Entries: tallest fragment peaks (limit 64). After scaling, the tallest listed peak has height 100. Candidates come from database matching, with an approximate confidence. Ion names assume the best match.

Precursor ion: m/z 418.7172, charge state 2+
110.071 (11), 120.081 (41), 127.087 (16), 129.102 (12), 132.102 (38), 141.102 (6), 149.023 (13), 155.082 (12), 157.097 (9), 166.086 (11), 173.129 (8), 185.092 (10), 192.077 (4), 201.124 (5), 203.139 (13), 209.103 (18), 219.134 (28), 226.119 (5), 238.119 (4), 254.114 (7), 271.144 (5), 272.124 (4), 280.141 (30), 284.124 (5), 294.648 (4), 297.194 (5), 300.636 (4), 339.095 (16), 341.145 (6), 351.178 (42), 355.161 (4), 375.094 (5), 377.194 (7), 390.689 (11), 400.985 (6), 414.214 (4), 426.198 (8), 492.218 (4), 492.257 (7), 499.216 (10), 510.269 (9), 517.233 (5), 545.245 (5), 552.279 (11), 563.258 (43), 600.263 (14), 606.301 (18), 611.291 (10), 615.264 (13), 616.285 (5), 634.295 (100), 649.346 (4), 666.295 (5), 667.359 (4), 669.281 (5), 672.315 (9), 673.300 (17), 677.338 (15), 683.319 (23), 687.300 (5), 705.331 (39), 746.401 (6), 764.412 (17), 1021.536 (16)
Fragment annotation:
mz,ion
132.102,y1 +L
203.139,y2 +A
209.103,b2 +AH
280.141,b3 +A
351.178,b4 +A
563.258,b6 +PD
634.295,b7 +A
705.331,b8 +A
545.245,b6-H2O
616.285,b7-H2O
606.301,a7
677.338,a8
284.124,internal APD
355.161,internal AAPD
377.194,internal HAAP
110.071,immonium H
Candidate peptides:
  AHAAPDAAL 99%
PTMs: none; Chemical formula: C36H57N11O12; Theoretical neutral mass: 835.4188 Da; Mass error: +1.2 ppm; Intensity explained: 46%; Source protein: Zinc finger protein 467 (ZNF467, Q7Z7K2); Taxon: Homo sapiens; Neutral mass: 835.420 Da; Order taken from the database: A1-H2, P5-D6
Likely also present: GPMKSGNF/2 at m/z 419.20, with b2 155.082, y1 166.086, b4 414.214, y5 552.279, b7 672.315, y6 683.319

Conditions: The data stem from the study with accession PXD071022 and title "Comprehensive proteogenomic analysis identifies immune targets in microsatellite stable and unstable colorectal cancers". The sample comes from Homo sapiens. Sample conditions: material: primary tumor tissue (colon); clinical group: colorectal adenocarcinoma; extract: HLA class I peptides (W6/32 immunoprecipitation). Protease treatment was omitted before the peptides were measured. MS used: Orbitrap Ascend.